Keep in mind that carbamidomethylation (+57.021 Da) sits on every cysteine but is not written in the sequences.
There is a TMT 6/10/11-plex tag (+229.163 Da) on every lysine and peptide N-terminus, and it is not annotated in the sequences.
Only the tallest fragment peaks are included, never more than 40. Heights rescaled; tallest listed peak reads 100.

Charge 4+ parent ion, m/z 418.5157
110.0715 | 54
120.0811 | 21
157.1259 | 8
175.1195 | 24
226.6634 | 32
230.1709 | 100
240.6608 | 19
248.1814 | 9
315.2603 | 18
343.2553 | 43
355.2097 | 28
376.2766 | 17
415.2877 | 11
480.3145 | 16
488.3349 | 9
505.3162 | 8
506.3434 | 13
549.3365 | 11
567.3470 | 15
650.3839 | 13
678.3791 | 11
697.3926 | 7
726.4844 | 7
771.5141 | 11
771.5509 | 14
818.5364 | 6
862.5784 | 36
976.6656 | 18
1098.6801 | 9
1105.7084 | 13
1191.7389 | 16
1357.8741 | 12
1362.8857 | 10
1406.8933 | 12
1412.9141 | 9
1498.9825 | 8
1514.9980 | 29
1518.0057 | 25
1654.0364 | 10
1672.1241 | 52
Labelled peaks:
110.0715 → Imm-H
230.1709 → cleaved tag
240.6608 → b2++
315.2603 → a1
343.2553 → b1
376.2766 → y1
480.3145 → b2
488.3349 → y4++
505.3162 → y2
549.3365 → b3-H2O
567.3470 → b3
678.3791 → b4-H2O
862.5784 → y3
1191.7389 → y6
Possible sequences:
* LHSEIKEK [0.99]
Mods: only the fixed ones; Precursor error: +0.1 ppm; Protein match: Early endosome antigen 1 (EEA1, Q15075); Position in protein: 1218-1225; Species: Homo sapiens; Measured neutral mass: 1670.034 Da; Stretches of unproven order: none

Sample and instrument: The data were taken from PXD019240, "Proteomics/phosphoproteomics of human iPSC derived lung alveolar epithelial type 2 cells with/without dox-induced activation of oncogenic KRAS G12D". The origin of the sample is Homo sapiens. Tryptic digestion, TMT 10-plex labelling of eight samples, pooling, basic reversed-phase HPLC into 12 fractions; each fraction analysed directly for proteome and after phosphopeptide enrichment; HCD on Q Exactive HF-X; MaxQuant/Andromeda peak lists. Experimental condition: strain: iPSC line with NKX2-1 GFP and SFTPC tdTomato reporters; material: iPSC-derived alveolar epithelial type 2 cells; genotype: doxycycline-inducible KRAS G12D in AAVS1; extract: whole proteome; tmt mix: doxycycline vs vehicle. Enzyme used for proteolysis: trypsin. Instrument = Q Exactive HF-X. Multiply charged fragments may be listed at their singly charged m/z, since the data were charge-deconvoluted.